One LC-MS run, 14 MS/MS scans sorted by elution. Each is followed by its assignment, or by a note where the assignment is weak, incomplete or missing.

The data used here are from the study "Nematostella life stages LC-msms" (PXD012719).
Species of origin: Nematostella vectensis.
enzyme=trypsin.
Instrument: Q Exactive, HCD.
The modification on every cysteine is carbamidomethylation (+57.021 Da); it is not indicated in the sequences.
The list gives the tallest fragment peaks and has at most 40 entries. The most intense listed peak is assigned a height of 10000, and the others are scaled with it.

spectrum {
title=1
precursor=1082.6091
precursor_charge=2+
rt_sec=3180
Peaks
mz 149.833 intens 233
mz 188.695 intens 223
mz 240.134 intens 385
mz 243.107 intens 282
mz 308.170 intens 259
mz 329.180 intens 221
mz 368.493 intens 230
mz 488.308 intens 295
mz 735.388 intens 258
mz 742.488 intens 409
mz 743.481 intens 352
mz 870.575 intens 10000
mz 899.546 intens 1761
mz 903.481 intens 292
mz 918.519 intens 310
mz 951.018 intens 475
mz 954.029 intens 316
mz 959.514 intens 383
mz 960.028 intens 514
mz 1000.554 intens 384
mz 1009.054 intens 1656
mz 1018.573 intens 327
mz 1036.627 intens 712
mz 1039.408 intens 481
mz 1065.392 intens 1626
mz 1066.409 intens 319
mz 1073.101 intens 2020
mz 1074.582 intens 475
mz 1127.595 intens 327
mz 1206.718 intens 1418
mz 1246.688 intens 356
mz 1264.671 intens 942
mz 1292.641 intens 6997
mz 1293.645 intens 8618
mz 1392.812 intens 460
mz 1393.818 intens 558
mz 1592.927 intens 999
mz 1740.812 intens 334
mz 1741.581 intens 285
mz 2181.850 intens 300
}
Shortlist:
* EKANGATVSVGIHPSKVEIVK with an M+1 precursor, probability 90%
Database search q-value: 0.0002 | Measured neutral mass: 2163.204 Da (M+1 peak)
Fragment matches: 488.31 [y4], 899.55 [y8], 1036.63 [y9], 1206.72 [y11], 1392.81 [y13], 1592.93 [y15], 329.18 [b3], 1127.60 [b12], 1264.67 [b13], 959.51 [b19(2+)], 1009.05 [b20(2+)], 240.13 [b2-18], 951.02 [b19-17(2+)], 1000.55 [b20-17(2+)], 1073.10 [precursor-18(2+)], 243.11 [internal ANG], 308.17 [internal GIH], 1393.82 [y13 13C]

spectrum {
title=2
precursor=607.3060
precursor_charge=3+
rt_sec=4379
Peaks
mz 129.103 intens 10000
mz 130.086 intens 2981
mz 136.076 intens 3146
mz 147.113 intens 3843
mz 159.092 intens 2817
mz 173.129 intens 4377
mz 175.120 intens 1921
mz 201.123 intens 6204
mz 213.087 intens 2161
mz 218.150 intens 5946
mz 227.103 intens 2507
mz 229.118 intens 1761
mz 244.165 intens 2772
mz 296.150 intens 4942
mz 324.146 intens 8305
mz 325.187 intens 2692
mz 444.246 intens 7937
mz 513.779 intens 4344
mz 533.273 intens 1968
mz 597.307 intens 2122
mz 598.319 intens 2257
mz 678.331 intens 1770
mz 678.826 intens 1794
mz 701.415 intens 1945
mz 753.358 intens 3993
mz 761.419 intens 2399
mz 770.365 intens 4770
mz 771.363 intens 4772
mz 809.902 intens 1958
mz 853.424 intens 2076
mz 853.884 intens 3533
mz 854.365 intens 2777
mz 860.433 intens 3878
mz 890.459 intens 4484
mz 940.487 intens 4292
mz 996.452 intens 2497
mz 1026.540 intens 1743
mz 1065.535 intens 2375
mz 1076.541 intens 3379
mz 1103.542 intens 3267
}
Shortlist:
* ISIGMDVAASEFHKEGK with an M+1 precursor, probability 90%
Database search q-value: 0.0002 | Measured neutral mass: 1818.896 Da (M+1 peak)
Fragment matches: 147.11 [y1], 598.32 [y5], 1103.54 [y10], 753.36 [y14(2+)], 809.90 [y15(2+)], 853.42 [y16(2+)], 201.12 [b2], 129.10 [y1-18], 130.09 [y1-17], 444.25 [y4-17], 173.13 [a2]

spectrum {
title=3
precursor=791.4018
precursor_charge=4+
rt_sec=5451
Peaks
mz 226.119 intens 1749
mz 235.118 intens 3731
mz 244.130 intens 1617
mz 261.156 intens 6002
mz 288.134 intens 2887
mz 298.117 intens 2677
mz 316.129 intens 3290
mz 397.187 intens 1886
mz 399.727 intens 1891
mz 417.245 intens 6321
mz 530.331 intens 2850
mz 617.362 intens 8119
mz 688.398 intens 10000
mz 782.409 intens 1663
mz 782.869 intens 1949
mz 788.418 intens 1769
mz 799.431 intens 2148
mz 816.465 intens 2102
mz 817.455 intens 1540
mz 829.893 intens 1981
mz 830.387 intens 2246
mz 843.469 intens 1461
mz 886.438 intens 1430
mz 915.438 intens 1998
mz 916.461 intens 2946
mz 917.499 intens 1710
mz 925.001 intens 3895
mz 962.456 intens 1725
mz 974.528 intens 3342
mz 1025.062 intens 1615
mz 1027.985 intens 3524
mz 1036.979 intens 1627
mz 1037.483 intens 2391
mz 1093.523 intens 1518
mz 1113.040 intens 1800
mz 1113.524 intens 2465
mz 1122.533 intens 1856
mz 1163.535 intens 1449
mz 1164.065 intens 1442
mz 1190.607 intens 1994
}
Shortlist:
* EWVPHSNTCSLYIRPTMIGTQASLGVNK with an M+3 precursor, probability 85%
* something unlisted, probability 15%
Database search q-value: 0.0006 | Measured neutral mass: 3161.578 Da (M+3 peak)
Fragment matches: 261.16 [y2], 417.25 [y4], 530.33 [y5], 617.36 [y6], 688.40 [y7], 816.47 [y8], 917.50 [y9], 974.53 [y10], 843.47 [y16(2+)], 925.00 [y17(2+)], 1025.06 [y19(2+)], 316.13 [b2], 1036.98 [b17(2+)], 1093.52 [b18(2+)], 244.13 [y2-17], 799.43 [y8-17], 399.73 [y8-18(2+)], 298.12 [b2-18], 397.19 [b3-18], 962.46 [b16-18(2+)], 1027.99 [b17-18(2+)], 1113.04 [b19-18(2+)], 1113.52 [b19-17(2+)], 1164.07 [b20-17(2+)], 288.13 [a2], 235.12 [internal PH], 1037.48 [b17(2+) 13C]

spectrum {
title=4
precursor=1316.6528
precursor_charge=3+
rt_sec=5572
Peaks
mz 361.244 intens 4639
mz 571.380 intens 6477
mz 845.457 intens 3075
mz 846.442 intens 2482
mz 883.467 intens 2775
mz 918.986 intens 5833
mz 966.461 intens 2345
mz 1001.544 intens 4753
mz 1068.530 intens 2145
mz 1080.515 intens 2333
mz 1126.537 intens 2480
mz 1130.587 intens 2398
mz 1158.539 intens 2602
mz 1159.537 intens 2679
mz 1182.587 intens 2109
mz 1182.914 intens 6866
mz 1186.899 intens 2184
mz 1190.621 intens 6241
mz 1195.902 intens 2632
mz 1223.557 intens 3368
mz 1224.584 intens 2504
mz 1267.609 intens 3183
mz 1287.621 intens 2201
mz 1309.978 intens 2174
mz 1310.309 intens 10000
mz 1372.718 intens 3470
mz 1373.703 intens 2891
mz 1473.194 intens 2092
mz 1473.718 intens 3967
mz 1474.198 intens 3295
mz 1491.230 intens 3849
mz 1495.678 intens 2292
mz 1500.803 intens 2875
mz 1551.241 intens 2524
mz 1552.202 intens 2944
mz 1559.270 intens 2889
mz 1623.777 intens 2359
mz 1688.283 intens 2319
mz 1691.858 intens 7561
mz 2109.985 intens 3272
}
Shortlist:
* ATLDWLEHNQSAEKEEIDAHQKELEGVCNPIITK with an M+2 precursor, probability 90%
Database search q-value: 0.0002 | Measured neutral mass: 3946.937 Da (M+2 peak)
Fragment matches: 361.24 [y3], 571.38 [y5], 845.46 [y7], 1001.54 [y9], 1130.59 [y10], 1372.72 [y12], 1500.80 [y13], 883.47 [y15(2+)], 918.99 [y16(2+)], 1559.27 [y27(2+)], 966.46 [b8], 1080.52 [b9], 1495.68 [b13], 1623.78 [b14], 2109.99 [b18], 1159.54 [b20(2+)], 1223.56 [b21(2+)], 1287.62 [b22(2+)], 1473.19 [b25(2+)], 1551.24 [b27(2+)], 1688.28 [b29(2+)], 1309.98 [precursor-18(3+)], 1310.31 [precursor-17(3+)]

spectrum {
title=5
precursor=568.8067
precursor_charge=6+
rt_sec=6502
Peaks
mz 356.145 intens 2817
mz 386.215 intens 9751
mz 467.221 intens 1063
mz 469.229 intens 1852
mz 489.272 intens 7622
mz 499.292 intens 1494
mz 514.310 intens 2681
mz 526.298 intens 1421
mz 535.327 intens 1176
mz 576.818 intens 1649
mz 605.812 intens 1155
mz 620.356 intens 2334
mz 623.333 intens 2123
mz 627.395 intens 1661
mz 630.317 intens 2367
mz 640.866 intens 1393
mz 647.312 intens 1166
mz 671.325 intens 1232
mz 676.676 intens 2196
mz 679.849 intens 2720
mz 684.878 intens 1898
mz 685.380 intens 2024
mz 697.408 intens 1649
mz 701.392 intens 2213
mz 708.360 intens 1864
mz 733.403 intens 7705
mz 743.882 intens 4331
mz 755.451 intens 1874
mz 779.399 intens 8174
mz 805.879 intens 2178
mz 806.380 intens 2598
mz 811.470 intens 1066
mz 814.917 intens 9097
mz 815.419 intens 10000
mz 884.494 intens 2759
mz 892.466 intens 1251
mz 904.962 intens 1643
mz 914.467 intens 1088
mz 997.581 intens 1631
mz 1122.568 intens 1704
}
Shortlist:
* KGHAAGGPFDAIHVGAAAPTLPEELLEQLKPGGR with an M+3 precursor, probability 90%
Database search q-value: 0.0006 | Measured neutral mass: 3406.797 Da (M+3 peak)
Fragment matches: 386.22 [y4], 514.31 [y5], 627.40 [y6], 755.45 [y7], 884.49 [y8], 997.58 [y9], 499.29 [y9(2+)], 620.36 [y11(2+)], 684.88 [y12(2+)], 733.40 [y13(2+)], 489.27 [y13(3+)], 1122.57 [b12], 630.32 [b13(2+)], 679.85 [b14(2+)], 708.36 [b15(2+)], 743.88 [b16(2+)], 779.40 [b17(2+)], 814.92 [b18(2+)], 904.96 [b20-18(2+)], 356.15 [internal PEE], 469.23 [internal LPEE], 685.38 [y12(2+) 13C], 815.42 [b18(2+) 13C]

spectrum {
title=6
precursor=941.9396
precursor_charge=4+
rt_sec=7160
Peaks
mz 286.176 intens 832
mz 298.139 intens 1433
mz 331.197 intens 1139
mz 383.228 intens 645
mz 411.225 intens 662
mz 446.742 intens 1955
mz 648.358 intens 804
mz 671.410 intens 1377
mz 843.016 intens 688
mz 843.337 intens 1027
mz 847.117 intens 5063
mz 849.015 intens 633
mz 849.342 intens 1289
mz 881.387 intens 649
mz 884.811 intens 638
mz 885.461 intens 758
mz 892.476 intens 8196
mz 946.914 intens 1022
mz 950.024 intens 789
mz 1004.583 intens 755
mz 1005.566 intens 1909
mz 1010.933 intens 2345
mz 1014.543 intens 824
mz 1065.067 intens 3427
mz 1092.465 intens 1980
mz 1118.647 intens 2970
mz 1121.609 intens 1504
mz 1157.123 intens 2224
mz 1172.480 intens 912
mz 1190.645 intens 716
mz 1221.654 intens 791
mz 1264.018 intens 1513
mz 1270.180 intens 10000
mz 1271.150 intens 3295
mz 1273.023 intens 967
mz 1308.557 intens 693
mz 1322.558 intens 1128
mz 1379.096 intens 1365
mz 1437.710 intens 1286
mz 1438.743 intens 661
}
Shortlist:
* MDLEEERETNREEVMEYCNSVLIPFIETSAK with an M+3 precursor, probability 90%
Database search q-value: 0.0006 | Measured neutral mass: 3763.729 Da (M+3 peak)
Fragment matches: 648.36 [y6], 892.48 [y8], 446.74 [y8(2+)], 1005.57 [y9], 1118.65 [y10], 1010.93 [b16(2+)], 1092.47 [b17(2+)], 1172.48 [b18(2+)], 1273.02 [b20(2+)], 849.02 [b20(3+)], 1322.56 [b21(2+)], 1379.10 [b22(2+)], 1264.02 [b20-18(2+)], 849.34 [b20(3+) 13C]

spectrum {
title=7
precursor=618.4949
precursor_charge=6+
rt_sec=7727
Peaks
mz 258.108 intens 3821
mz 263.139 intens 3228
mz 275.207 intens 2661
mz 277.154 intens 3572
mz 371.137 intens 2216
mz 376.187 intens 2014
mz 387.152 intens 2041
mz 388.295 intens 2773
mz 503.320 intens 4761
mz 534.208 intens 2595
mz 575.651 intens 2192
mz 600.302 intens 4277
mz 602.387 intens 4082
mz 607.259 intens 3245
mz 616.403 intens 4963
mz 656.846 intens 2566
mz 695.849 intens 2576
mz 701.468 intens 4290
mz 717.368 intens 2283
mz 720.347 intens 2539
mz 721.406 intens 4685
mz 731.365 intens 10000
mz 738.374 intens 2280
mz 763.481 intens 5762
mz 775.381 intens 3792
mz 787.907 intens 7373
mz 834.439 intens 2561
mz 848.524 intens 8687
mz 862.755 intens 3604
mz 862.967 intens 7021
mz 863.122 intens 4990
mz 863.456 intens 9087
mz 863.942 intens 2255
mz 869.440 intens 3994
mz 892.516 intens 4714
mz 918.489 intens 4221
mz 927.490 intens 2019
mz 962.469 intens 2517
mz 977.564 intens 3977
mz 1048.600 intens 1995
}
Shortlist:
* YVDQGGNKRPGAFAIYLEPWHADILEFLDLKK with an M+2 precursor, probability 90%
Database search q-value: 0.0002 | Measured neutral mass: 3704.926 Da (M+2 peak)
Fragment matches: 275.21 [y2], 388.30 [y3], 503.32 [y4], 616.40 [y5], 892.52 [y7], 721.41 [y12(2+)], 862.97 [y14(2+)], 575.65 [y14(3+)], 927.49 [y15(2+)], 263.14 [b2], 695.85 [b13(2+)], 731.37 [b14(2+)], 787.91 [b15(2+)], 869.44 [b16(2+)], 862.76 [b23(3+)], 918.49 [y15-18(2+)], 277.15 [internal IY], 376.19 [internal FLD], 607.26 [internal PWHAD], 720.35 [internal PWHADI]

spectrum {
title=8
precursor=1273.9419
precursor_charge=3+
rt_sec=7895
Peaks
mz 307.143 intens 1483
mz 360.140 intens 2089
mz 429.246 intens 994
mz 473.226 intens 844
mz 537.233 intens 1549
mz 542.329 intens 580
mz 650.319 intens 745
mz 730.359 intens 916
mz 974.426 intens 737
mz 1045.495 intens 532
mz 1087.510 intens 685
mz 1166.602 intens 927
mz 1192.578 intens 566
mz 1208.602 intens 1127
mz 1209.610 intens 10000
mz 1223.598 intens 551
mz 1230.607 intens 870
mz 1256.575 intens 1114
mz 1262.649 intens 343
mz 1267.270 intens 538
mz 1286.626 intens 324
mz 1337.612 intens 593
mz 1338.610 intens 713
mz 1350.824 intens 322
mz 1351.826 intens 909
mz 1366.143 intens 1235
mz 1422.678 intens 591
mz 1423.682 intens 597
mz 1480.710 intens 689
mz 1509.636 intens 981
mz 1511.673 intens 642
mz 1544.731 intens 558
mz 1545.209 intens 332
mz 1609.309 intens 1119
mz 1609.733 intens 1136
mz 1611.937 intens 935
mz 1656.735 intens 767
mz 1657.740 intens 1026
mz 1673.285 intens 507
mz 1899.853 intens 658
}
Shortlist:
* TEELKEEDIGTGAGLFEVN(+0.98)KFGDEYFTFITECK with an M+2 precursor, probability 90%
Measured neutral mass: 3818.804 Da (M+2 peak)
Fragment matches: 307.14 [y2], 537.23 [y4], 650.32 [y5], 1045.50 [y8], 1337.61 [y10], 1509.64 [y12], 1656.74 [y13], 1899.85 [y15], 1366.14 [y24(2+)], 1422.68 [y25(2+)], 1544.73 [y27(2+)], 1673.29 [y29(2+)], 360.14 [b3], 473.23 [b4], 730.36 [b6], 974.43 [b8], 1087.51 [b9], 1267.27 [precursor-18(3+)], 1338.61 [y10 13C], 1657.74 [y13 13C]

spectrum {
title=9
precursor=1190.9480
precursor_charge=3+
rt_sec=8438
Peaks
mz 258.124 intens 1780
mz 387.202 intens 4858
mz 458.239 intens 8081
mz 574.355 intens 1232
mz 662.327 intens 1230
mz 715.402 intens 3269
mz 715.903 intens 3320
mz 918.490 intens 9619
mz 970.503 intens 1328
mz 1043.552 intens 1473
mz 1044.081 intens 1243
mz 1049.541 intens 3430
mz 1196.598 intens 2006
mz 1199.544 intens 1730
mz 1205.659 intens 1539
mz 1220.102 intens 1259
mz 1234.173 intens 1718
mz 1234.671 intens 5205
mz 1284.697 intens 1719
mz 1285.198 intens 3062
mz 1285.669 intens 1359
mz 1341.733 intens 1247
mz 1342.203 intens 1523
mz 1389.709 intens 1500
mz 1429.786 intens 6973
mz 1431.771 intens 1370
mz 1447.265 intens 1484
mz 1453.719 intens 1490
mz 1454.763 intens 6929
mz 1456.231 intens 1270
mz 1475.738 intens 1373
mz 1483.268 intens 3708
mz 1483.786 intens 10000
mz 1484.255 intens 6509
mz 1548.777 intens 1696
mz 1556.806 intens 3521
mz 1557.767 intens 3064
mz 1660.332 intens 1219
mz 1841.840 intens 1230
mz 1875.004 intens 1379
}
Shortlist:
* SIWAFGPENTGPNILVDDTLPSEVDKSLLNTVK with an M+1 precursor, probability 90%
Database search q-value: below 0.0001 | Measured neutral mass: 3569.822 Da (M+1 peak)
Fragment matches: 574.36 [y5], 1429.79 [y13], 715.40 [y13(2+)], 1043.55 [y19(2+)], 1205.66 [y22(2+)], 1234.17 [y23(2+)], 1284.70 [y24(2+)], 1341.73 [y25(2+)], 1454.76 [y27(2+)], 1483.27 [y28(2+)], 1556.81 [y29(2+)], 387.20 [b3], 458.24 [b4], 662.33 [b6], 258.12 [internal WA], 715.90 [y13(2+) 13C], 1234.67 [y23(2+) 13C], 1285.20 [y24(2+) 13C]

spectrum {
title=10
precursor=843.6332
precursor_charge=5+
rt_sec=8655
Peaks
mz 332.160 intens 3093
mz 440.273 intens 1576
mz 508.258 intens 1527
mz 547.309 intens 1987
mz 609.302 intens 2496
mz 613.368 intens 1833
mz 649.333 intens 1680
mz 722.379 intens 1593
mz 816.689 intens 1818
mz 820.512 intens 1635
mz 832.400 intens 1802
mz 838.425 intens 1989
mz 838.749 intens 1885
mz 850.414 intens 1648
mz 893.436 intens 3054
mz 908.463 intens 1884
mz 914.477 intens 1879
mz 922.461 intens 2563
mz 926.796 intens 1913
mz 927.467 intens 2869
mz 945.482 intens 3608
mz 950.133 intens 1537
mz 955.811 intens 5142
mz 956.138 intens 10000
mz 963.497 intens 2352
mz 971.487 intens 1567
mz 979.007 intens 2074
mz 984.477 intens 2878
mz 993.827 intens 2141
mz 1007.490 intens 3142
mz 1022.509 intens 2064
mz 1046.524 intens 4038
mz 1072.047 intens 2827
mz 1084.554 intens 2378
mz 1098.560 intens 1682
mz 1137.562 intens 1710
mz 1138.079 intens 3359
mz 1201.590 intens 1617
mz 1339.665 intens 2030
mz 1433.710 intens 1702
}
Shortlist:
* YSVWIGGSILASLSTFQQMWISKQEYDESGPAIVHRK with an M+2 precursor, probability 85%
* something unlisted, probability 15%
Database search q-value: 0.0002 | Measured neutral mass: 4213.130 Da (M+2 peak)
Fragment matches: 440.27 [y3], 820.51 [y7], 547.31 [y10(2+)], 922.46 [y16(2+)], 979.01 [y17(2+)], 1072.05 [y18(2+)], 1137.56 [y19(2+)], 1201.59 [y20(2+)], 926.80 [y23(3+)], 955.81 [y24(3+)], 1022.51 [y26(3+)], 649.33 [b5], 850.41 [b8], 963.50 [b9], 332.16 [b3-18], 832.40 [b8-18], 945.48 [b9-18], 956.14 [y24(3+) 13C]

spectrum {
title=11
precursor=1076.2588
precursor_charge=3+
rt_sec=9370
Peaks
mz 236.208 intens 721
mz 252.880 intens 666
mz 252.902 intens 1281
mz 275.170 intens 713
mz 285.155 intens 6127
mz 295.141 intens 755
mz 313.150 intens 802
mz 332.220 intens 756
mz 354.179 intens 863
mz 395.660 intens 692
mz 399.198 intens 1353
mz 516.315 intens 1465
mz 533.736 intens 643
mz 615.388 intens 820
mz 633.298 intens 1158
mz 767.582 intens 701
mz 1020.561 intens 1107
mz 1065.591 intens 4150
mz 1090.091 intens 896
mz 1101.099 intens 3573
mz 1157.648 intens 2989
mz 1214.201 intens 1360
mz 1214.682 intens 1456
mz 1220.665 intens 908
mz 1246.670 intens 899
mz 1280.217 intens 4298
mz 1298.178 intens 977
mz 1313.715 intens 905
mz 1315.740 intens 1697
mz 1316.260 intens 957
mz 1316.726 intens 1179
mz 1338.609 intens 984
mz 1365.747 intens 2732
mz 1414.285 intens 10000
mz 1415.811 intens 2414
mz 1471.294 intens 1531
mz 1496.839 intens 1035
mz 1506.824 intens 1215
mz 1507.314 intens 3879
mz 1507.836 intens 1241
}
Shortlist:
* NVANPTAMLLAGVDLLHHLNLGQFAVQIQK with an M+1 precursor, probability 90%
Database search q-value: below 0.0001 | Measured neutral mass: 3225.755 Da (M+1 peak)
Fragment matches: 275.17 [y2], 516.32 [y4], 615.39 [y5], 1065.59 [y19(2+)], 1101.10 [y20(2+)], 1157.65 [y21(2+)], 1214.20 [y22(2+)], 1365.75 [y25(2+)], 1414.29 [y26(2+)], 1471.29 [y27(2+)], 1506.82 [y28(2+)], 285.16 [b3], 399.20 [b4], 295.14 [internal NPT-18], 313.15 [internal NPT], 1507.31 [y28(2+) 13C]

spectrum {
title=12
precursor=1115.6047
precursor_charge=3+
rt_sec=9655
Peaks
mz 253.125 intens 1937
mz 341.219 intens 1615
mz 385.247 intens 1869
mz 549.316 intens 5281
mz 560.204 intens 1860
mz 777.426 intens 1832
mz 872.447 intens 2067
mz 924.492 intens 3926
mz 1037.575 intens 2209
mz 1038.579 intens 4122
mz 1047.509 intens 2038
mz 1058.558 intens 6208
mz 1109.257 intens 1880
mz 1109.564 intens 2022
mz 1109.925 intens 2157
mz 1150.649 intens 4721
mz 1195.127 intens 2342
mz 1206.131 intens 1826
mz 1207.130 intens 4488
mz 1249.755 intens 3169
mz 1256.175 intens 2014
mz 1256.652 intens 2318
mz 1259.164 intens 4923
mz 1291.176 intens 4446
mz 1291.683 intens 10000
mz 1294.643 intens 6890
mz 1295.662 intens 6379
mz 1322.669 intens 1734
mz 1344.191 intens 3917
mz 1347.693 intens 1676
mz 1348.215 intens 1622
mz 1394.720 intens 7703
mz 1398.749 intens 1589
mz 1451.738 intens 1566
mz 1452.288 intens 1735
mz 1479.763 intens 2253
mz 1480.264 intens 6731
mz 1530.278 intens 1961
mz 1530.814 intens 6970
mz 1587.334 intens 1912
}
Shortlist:
* VALTGLTVAEYFRDKEGQDVLLFIDNIFR with an M+2 precursor, probability 90%
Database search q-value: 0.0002 | Measured neutral mass: 3343.792 Da (M+2 peak)
Fragment matches: 549.32 [y4], 777.43 [y6], 924.49 [y7], 1037.58 [y8], 1150.65 [y9], 1249.76 [y10], 1259.16 [y20(2+)], 1294.64 [y21(2+)], 1344.19 [y22(2+)], 1394.72 [y23(2+)], 1479.76 [y25(2+)], 1530.28 [y26(2+)], 385.25 [b4], 1047.51 [b19(2+)], 1109.26 [precursor-17(3+)], 1038.58 [y8 13C], 1480.26 [y25(2+) 13C]

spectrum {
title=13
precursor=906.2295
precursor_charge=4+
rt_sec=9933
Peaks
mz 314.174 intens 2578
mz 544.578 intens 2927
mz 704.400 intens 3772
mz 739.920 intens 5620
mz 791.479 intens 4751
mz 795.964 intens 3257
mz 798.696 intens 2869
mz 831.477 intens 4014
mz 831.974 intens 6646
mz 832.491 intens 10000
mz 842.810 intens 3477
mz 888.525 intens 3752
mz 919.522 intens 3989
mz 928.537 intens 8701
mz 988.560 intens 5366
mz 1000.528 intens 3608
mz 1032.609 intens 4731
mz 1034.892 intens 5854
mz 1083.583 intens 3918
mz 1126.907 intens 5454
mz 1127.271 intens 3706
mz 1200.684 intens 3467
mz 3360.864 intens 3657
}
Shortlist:
* EIMFTEEDVKFYLAELALALDHLHGLGIIYR with an M+2 precursor, probability 60%
* something unlisted, probability 40%
Measured neutral mass: 3620.889 Da (M+2 peak)
Fragment matches: 791.48 [y7], 928.54 [y8], 795.96 [y14(2+)], 831.48 [y15(2+)], 842.81 [y22(3+)], 1000.53 [b26(3+)], 314.17 [internal LAE], 831.97 [y15(2+) 13C]

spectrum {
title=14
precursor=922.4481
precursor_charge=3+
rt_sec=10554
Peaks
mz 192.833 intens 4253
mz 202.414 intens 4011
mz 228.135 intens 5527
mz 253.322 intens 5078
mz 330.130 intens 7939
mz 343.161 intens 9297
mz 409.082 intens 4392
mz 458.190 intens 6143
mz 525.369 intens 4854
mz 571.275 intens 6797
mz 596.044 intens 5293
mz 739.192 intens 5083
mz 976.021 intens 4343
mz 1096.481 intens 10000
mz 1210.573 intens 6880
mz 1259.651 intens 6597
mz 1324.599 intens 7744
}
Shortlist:
* DDVQIVAINDPFIDLDYMVYMFK with an M+1 precursor, probability 60%
* something unlisted, probability 40%
Measured neutral mass: 2764.322 Da (M+1 peak)
Fragment matches: 1096.48 [y8], 1324.60 [y10], 330.13 [b3], 458.19 [b4], 571.28 [b5], 343.16 [internal DVQ]